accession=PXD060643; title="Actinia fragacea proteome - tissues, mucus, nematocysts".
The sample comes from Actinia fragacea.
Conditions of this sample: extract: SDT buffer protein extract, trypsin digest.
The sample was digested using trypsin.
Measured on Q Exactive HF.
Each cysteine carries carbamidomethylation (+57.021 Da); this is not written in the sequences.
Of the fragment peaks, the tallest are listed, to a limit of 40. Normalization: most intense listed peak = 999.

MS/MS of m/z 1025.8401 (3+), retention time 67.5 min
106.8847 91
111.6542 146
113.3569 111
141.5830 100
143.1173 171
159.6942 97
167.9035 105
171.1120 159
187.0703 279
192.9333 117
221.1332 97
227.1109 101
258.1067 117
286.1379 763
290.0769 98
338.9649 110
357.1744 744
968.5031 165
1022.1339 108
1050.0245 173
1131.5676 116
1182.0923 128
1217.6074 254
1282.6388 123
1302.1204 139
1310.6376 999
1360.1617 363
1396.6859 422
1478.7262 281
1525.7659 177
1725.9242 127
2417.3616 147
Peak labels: -
Peptide candidates: none found
Neutral mass: 3074.498 Da